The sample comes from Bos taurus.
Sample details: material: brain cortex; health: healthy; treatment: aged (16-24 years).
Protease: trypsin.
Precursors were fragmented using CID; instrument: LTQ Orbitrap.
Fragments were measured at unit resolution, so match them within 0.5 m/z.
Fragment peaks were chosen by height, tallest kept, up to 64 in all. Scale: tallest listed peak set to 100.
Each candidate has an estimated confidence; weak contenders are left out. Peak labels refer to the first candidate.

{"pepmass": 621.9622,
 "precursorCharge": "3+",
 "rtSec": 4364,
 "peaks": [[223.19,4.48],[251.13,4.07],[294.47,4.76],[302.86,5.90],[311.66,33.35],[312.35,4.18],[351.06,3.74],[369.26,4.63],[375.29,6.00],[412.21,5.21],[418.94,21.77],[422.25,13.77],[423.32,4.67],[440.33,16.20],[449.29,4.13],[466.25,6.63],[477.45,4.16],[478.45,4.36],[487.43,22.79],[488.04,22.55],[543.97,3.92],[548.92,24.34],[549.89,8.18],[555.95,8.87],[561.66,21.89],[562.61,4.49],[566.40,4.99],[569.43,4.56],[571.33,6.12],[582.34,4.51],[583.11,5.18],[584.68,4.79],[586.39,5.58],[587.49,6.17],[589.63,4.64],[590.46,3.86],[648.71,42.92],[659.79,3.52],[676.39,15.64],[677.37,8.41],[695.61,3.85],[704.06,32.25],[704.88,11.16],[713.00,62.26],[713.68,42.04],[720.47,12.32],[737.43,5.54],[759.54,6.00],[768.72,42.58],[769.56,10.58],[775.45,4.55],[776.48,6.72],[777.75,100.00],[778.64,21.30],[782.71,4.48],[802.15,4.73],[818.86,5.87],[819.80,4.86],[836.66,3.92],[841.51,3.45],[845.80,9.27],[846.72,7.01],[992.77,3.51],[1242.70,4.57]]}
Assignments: y6++ 418.94; y8++ 548.92; y10++ 648.71; y11++ 713.00; y12++ 777.75; y13+++ 561.66; b3+ 311.66; b4+ 440.33; b5+ 569.43; b7+ 768.72; b11+ 1242.70; b14++ 845.80; y5-NH3+ 720.47; y11-H2O++ 704.06; b3-NH3+ 294.47; b7+ isotope 769.56
Ranked matches:
* (pyro)-QAKEEAQMEVDQYRR 99%
Mods: cyclisation to pyroglutamate on the N-terminus | Elemental formula: C77H122N24O28S | Calculated monoisotopic mass: 1862.8581 Da | Error: +3.6 ppm | Bond coverage: 8 of 14 | Protein: V-type proton ATPase subunit G 2 (ATP6V1G2, Q0VCV6) | Residues: 35-49 | Organism: Bos taurus | Order not fixed by the main ion series: Q1-A2, A6-Q7, M8-E9, V10-D11, Q12-R14